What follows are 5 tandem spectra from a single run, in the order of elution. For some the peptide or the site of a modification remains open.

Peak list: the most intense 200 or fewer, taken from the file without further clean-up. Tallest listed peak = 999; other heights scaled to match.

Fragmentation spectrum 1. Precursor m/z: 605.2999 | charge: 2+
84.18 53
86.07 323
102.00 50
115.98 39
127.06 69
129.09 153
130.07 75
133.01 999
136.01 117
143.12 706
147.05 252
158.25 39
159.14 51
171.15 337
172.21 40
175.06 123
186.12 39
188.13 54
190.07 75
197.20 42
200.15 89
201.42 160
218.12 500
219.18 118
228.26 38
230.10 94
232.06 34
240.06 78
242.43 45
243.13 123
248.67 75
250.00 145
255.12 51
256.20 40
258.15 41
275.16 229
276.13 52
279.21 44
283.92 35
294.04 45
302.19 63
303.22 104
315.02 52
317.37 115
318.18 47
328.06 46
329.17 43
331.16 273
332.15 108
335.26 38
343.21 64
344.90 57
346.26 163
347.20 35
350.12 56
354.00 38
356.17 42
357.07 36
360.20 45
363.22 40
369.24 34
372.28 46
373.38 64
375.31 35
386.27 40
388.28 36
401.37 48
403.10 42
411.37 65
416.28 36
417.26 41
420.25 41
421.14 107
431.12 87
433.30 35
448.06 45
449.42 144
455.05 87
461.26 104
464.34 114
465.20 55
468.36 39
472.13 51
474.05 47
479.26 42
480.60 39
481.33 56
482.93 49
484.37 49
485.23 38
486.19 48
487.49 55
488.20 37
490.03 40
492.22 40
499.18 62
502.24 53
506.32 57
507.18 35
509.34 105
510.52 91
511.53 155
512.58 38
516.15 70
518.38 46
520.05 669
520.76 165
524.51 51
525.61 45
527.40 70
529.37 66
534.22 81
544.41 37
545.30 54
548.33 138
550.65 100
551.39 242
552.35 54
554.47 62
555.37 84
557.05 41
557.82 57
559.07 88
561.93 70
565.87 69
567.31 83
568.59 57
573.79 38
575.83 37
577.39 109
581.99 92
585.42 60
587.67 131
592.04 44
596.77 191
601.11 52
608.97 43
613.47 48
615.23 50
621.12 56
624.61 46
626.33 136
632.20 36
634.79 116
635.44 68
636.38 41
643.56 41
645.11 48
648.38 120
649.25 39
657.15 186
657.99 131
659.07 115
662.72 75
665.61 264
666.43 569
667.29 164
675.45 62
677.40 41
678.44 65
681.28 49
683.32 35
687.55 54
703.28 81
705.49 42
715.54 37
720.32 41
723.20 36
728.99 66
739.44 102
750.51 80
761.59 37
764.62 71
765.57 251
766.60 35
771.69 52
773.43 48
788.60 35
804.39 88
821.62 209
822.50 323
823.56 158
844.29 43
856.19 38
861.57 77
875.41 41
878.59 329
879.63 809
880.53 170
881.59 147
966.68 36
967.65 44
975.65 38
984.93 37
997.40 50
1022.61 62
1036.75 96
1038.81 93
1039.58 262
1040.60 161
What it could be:
#1 GLC[Carbamidomethyl]GGVN[Deamidated]SFVAK | firm
Modified residues: carbamidomethylation on C3 and deamidation on N7
Marked peaks: 147.05 y1 +K; 218.12 y2 +A; 317.37 y3 +V; 464.34 y4 +F; 551.39 y5 +S; 666.43 y6 +N[Deamidated]; 765.57 y7 +V; 822.50 y8 +G; 879.63 y9 +G; 1039.58 y10 +C[Carbamidomethyl]; 171.15 b2 +GL; 331.16 b3 +C[Carbamidomethyl]; 388.28 b4 +G; 544.41 b6 +GV; 648.38 y6-H2O; 875.41 b9-H2O; 143.12 a2; 303.22 a3; 360.20 a4; 417.26 a5; 86.07 immonium L/I; 552.35 y5 isotope; 649.25 y6-H2O isotope; 667.29 y6 isotope; 766.60 y7 isotope; 823.56 y8 isotope; 880.53 y9 isotope; 1040.60 y10 isotope

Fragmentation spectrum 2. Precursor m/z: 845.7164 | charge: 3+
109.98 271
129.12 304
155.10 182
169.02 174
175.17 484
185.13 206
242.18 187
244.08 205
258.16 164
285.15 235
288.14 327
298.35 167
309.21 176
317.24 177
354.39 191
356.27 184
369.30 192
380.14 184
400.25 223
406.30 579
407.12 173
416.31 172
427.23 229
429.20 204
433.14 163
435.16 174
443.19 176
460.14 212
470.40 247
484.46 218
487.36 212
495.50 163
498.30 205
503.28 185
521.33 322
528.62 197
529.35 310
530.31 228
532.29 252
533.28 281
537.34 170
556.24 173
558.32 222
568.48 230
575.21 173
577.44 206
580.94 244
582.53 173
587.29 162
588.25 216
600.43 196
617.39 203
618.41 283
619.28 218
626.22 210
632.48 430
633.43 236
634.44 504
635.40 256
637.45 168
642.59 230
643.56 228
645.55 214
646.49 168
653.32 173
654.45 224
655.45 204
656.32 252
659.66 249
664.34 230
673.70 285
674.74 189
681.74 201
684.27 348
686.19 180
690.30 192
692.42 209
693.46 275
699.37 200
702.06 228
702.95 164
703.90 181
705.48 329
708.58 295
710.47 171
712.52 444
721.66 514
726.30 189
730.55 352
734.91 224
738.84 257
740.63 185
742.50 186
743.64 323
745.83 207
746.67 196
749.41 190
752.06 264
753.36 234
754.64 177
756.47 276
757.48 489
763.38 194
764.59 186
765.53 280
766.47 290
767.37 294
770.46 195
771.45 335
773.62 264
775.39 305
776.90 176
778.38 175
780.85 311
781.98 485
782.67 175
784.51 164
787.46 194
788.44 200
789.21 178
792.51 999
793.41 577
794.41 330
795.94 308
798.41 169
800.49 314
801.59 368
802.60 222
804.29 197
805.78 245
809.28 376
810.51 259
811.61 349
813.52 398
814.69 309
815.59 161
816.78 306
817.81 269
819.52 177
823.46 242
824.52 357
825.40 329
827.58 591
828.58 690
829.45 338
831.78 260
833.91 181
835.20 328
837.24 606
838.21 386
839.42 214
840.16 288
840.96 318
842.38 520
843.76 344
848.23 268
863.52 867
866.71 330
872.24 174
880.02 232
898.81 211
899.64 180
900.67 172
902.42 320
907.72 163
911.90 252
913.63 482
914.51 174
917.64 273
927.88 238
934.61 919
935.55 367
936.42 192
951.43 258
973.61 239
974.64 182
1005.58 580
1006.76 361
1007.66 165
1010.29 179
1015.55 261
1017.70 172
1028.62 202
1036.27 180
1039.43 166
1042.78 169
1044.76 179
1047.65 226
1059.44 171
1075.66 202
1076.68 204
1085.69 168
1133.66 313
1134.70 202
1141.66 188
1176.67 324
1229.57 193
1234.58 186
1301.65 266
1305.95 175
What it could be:
#1 FHAATENAAN[Deamidated]GDTTGAAAASALDGSSR | good
Modified residues: deamidation on N10
Marked peaks: 175.17 y1 +R; 406.30 y4 +GSS; 521.33 y5 +D; 634.44 y6 +L; 705.48 y7 +A; 792.51 y8 +S; 863.52 y9 +A; 934.61 y10 +A; 1005.58 y11 +A; 1076.68 y12 +A; 1133.66 y13 +G; 754.64 y17++; 285.15 b2 +FH; 356.27 b3 +A; 427.23 b4 +A; 771.45 b7 +TEN; 842.38 b8 +A; 913.63 b9 +A; 1028.62 b10 +N[Deamidated]; 1301.65 b13 +GDT; 702.06 b14++ +T; 730.55 b15++ +G; 801.59 b17++ +AA; 837.24 b18++ +A; 407.12 y4 isotope; 635.40 y6 isotope; 793.41 y8 isotope; 914.51 b9 isotope; 935.55 y10 isotope; 1006.76 y11 isotope; 1134.70 y13 isotope

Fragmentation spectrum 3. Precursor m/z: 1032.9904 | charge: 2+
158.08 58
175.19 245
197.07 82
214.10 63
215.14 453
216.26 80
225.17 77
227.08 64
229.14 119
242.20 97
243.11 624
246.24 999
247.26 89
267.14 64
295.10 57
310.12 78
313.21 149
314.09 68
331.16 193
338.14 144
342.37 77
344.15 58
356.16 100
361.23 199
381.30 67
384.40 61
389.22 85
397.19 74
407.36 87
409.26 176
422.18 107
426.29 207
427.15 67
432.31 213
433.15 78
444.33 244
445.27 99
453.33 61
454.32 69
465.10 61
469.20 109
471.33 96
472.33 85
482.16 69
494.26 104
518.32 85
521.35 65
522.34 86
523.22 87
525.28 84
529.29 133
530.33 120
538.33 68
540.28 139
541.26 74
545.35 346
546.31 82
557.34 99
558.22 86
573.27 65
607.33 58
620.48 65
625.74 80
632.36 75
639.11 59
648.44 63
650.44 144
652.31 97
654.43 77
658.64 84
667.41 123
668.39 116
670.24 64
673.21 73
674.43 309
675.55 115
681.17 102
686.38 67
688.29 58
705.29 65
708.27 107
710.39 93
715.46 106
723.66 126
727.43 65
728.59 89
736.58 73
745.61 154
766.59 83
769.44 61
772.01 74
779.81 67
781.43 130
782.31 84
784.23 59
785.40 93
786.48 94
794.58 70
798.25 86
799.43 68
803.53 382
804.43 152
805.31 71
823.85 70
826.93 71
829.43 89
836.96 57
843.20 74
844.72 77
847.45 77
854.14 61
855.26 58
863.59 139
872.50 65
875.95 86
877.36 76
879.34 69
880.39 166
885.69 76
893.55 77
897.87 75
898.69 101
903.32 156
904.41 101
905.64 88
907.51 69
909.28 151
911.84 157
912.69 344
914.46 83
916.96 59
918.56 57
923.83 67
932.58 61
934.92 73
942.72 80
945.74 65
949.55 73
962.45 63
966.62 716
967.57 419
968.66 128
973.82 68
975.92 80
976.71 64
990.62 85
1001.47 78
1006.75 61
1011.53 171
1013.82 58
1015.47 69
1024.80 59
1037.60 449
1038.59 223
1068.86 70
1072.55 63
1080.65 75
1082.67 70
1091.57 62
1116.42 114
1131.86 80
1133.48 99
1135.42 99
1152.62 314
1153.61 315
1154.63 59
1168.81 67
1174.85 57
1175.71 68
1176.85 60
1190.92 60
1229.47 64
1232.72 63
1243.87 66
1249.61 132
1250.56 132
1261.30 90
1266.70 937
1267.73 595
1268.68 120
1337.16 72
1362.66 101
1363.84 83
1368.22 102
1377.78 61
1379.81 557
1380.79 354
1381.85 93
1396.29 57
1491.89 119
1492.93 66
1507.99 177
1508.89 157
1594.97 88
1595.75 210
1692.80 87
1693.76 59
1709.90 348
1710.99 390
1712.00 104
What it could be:
#1 ELLNSQLN[Deamidated]DAYEELADAR | tentative
#2 ELLN[Deamidated]SQLNDAYEELADAR | speculative
#3 ELLNSQ[Deamidated]LNDAYEELADAR | speculative
Marked peaks under the best match: 175.19 y1 +R; 246.24 y2 +A; 361.23 y3 +D; 432.31 y4 +A; 545.35 y5 +L; 674.43 y6 +E; 803.53 y7 +E; 966.62 y8 +Y; 1037.60 y9 +A; 1152.62 y10 +D; 1595.75 y14; 1709.90 y15 +N; 243.11 b2 +EL; 356.16 b3 +L; 557.34 b5 +NS; 786.48 y7-NH3; 949.55 y8-NH3; 1249.61 y11-H2O; 1250.56 y11-NH3; 1362.66 y12-H2O; 1692.80 y15-NH3; 225.17 b2-H2O; 453.33 b4-NH3; 540.28 b5-NH3; 667.41 b6-H2O; 781.43 b7-NH3; 1011.53 b9-NH3; 1082.67 b10-NH3; 215.14 a2; 529.29 a5; 433.15 y4 isotope; 546.31 y5 isotope; 675.55 y6 isotope; 782.31 b7-NH3 isotope; 804.43 y7 isotope; 967.57 y8 isotope; 1038.59 y9 isotope; 1363.84 y12-H2O isotope; 1693.76 y15-NH3 isotope; 1710.99 y15 isotope

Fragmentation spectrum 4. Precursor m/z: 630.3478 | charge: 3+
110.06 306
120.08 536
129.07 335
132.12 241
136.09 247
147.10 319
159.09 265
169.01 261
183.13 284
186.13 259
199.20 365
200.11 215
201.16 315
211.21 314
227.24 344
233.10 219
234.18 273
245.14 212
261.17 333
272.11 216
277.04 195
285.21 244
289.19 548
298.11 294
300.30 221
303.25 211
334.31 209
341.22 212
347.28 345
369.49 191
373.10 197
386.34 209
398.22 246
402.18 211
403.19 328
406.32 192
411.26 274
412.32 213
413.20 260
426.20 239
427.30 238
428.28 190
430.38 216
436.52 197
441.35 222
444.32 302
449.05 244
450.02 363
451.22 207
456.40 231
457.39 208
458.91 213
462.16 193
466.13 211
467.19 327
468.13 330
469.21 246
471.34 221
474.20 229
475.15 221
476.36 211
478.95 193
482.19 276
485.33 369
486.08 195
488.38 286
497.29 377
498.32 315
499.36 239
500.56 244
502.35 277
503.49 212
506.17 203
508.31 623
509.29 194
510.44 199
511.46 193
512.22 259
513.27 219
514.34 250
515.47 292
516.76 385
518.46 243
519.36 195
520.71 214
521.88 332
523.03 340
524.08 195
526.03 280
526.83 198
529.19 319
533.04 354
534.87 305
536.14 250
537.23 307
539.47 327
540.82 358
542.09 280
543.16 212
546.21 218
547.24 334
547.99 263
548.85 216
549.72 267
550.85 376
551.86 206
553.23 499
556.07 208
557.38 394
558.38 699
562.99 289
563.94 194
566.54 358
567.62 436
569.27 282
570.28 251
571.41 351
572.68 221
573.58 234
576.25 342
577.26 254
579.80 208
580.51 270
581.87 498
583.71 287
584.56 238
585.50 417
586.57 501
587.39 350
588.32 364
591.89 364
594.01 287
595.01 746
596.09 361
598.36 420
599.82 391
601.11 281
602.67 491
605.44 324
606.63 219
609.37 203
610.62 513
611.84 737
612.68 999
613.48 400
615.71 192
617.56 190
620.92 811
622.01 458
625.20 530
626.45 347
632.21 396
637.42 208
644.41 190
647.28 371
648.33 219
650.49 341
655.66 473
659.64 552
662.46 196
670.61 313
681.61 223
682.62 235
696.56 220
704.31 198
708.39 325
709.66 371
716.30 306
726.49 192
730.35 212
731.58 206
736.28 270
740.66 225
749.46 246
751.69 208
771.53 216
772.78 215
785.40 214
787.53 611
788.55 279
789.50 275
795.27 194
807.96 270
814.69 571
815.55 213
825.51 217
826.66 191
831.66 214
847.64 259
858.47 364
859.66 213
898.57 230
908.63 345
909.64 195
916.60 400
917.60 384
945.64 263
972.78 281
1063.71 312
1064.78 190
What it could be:
#1 LSANVIGAVM[Oxidation]EGVNAVISK picked at isotope +1 | firm
Modified residues: oxidation on M10
Marked peaks: 147.10 y1 +K; 234.18 y2 +S; 347.28 y3 +I; 787.53 y8; 916.60 y9 +E; 458.91 y9++; 1063.71 y10 +M[Oxidation]; 581.87 y11++ +V; 617.56 y12++ +A; 201.16 b2 +LS; 272.11 b3 +A; 386.34 b4 +N; 485.33 b5 +V; 598.36 b6 +I; 726.49 b8 +GA; 825.51 b9 +V; 771.53 b16++; 788.55 y8 isotope; 1064.78 y10 isotope

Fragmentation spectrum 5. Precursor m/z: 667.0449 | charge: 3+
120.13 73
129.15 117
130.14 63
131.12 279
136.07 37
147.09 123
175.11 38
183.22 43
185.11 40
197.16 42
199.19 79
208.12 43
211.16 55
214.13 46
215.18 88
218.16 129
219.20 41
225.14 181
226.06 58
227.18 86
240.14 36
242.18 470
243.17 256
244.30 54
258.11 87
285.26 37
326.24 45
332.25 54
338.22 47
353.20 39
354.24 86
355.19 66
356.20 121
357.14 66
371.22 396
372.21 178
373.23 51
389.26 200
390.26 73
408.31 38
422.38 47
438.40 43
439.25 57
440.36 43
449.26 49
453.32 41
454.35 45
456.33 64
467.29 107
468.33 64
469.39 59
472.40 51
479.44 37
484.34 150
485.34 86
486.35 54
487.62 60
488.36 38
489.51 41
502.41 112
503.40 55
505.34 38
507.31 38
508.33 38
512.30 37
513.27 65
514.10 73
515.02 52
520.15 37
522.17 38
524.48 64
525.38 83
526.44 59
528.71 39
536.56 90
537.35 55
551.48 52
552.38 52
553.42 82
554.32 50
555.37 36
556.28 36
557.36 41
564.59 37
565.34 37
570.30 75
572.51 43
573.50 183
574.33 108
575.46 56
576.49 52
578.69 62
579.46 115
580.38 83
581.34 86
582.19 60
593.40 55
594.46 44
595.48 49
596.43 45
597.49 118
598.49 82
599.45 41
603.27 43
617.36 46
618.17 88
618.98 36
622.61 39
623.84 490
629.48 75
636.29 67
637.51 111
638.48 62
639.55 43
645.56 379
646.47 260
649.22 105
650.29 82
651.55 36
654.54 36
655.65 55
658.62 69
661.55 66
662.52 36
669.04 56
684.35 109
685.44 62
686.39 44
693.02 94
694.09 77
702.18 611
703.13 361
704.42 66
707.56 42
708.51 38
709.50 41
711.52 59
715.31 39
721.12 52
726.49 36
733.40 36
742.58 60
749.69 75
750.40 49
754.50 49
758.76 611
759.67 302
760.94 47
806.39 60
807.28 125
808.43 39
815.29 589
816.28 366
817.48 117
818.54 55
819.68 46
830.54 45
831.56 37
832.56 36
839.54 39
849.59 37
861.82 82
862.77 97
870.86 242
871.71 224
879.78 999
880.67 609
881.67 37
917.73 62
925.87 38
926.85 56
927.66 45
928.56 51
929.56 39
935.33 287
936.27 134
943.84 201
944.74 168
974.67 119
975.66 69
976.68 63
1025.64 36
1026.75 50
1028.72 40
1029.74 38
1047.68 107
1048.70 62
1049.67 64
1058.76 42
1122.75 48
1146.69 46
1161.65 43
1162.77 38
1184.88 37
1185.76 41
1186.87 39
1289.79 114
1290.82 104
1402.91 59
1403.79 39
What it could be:
#1 IQEIILGANPLLEAIGNAK with a sodium ion in place of a proton (+21.982 Da) (unlocalised) | good
Marked peaks: 147.09 y1 +K; 218.16 y2 +A; 332.25 y3 +N; 389.26 y4 +G; 502.41 y5 +I; 1047.68 y10; 1161.65 y11 +N; 581.34 y11++; 1289.79 y13 +GA; 645.56 y13++; 702.18 y14++ +L; 758.76 y15++ +I; 815.29 y16++ +I; 879.78 y17++ +E; 943.84 y18++ +Q; 242.18 b2 +IQ; 371.22 b3 +E; 484.34 b4 +I; 597.49 b5 +I; 1049.67 b10; 525.38 b10++; 129.15 y1-H2O; 693.02 y14-H2O++; 225.14 b2-NH3; 354.24 b3-NH3; 579.46 b5-H2O; 390.26 y4 isotope; 1048.70 y10 isotope; 1290.82 y13 isotope

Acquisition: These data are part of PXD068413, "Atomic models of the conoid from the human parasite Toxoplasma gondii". Taxonomy: Toxoplasma gondii. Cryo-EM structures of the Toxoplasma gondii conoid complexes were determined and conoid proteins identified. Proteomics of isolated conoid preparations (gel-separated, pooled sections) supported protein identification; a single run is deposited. enzyme=trypsin. Measurements were performed with Orbitrap Eclipse as the instrument. Low-resolution MS/MS; allow 0.5 m/z on fragment masses.